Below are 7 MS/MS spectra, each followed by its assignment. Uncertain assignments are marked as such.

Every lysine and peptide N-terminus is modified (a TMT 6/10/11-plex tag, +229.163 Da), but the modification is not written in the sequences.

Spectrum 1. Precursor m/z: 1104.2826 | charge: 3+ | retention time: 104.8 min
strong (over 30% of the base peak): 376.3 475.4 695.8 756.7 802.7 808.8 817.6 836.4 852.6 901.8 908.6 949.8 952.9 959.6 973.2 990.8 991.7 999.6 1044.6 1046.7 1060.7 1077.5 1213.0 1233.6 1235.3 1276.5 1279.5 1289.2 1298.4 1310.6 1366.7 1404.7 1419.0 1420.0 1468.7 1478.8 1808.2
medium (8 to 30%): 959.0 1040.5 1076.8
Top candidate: RVTEILGFEDDVVIEFIFNQLEVK, probability 0.90
Precursor error: -0.2 ppm; From protein: Serine/arginine repetitive matrix protein 1 (SRRM1, Q8IYB3)
Labelled peaks:
  376.3 y1
  475.4 y2
  802.7 b12 2+
  908.6 b14 2+
  959.6 y6
  973.2 b15 2+
  1046.7 b16 2+
  1233.6 b19 2+
  1366.7 y9
  1419.0 b22 2+
  1468.7 b23 2+

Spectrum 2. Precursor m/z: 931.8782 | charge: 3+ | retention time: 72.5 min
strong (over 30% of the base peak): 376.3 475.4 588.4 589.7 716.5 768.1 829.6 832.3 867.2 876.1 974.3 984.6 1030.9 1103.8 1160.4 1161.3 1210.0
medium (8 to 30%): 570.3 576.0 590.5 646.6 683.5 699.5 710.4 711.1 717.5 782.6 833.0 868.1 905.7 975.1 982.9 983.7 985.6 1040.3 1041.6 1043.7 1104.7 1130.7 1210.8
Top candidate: NILLVSDGHLQDESLTLQLVK, probability 0.99
Precursor error: +2.7 ppm; From protein: Protein mono-ADP-ribosyltransferase PARP4 (PARP4, Q9UKK3)
Labelled peaks:
  376.3 y1
  475.4 y2
  570.3 b3
  588.4 y3
  646.6 b10 2+
  683.5 b4
  699.5 y4-NH3
  710.4 b11 2+
  716.5 y4
  717.5 y4 13C
  768.1 b12 2+
  782.6 b5
  829.6 y5
  832.3 b13 2+
  867.2 b14-H2O 2+
  876.1 b14 2+
  905.7 y14 2+
  974.3 b16-H2O 2+
  982.9 b16 2+
  984.6 b7
  985.6 b7 13C
  1041.6 b8
  1043.7 y7
  1103.8 b18 2+
  1130.7 y8
  1160.4 b19 2+
  1210.0 b20 2+

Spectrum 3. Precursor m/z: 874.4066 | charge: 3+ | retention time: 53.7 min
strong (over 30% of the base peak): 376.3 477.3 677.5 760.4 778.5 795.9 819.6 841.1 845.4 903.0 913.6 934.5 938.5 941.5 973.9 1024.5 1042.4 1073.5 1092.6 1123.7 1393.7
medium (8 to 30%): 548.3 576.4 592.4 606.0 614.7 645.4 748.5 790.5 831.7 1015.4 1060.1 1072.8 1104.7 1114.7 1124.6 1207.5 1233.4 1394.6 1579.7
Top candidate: none found

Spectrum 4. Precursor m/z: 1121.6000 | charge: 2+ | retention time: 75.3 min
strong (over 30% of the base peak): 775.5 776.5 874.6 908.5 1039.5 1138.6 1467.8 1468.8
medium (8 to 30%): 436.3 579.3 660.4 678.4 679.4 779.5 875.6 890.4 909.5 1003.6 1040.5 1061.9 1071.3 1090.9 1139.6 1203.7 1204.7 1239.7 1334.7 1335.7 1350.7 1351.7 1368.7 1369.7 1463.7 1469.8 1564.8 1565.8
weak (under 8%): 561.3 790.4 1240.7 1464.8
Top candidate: no confident match

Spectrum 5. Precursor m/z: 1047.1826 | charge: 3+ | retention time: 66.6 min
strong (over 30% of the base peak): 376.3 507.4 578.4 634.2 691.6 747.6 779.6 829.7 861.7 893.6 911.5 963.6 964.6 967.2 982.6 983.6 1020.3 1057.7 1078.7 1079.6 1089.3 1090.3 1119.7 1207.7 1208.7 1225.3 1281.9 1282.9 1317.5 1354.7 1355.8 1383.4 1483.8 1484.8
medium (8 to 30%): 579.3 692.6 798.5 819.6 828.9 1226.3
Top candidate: YFGSNIAHM[+15.9949]YQVEFEDGSQIAMK, probability 0.98
Precursor error: +2.0 ppm; From protein: Lysine-specific demethylase 4C (KDM4C, Q9H3R0)
Labelled peaks:
  376.3 y1
  507.4 y2
  578.4 y3
  634.2 b9 2+
  691.6 y4
  692.6 y4 13C
  779.6 b11 2+
  798.5 b5
  819.6 y5
  828.9 b12 2+
  893.6 b13 2+
  911.5 b6
  963.6 y7
  964.6 y7 13C
  967.2 b14 2+
  982.6 b7
  983.6 b7 13C
  1078.7 y8
  1089.3 b16 2+
  1119.7 b8
  1207.7 y9
  1208.7 y9 13C
  1225.3 b19 2+
  1281.9 b20 2+
  1317.5 b21 2+
  1354.7 y10
  1355.8 y10 13C
  1483.8 y11
  1484.8 y11 13C

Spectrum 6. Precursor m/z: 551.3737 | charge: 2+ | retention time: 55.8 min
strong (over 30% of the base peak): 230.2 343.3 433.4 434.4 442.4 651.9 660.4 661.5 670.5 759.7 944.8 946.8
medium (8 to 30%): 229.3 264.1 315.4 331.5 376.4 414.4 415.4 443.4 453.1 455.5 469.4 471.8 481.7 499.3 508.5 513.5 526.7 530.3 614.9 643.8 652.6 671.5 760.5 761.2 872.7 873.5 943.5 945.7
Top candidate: unknown

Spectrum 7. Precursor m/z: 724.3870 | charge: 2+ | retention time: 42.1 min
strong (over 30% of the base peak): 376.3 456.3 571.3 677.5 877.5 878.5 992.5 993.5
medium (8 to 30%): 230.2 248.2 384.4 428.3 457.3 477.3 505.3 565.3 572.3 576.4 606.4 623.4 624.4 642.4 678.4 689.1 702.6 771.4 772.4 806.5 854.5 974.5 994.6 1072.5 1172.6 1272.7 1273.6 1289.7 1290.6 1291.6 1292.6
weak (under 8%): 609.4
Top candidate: not identified

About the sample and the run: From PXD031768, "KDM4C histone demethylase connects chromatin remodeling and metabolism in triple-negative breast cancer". organism=Homo sapiens. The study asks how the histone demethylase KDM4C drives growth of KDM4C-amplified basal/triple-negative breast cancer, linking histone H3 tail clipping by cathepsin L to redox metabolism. Experimental condition: extract: KDM4C chromatin immunoprecipitation (RIME). Cleavage enzyme: trypsin. Spectra were acquired by CID fragmentation; the instrument was LTQ Orbitrap Velos. MS2 resolution: low (0.5 m/z tolerance).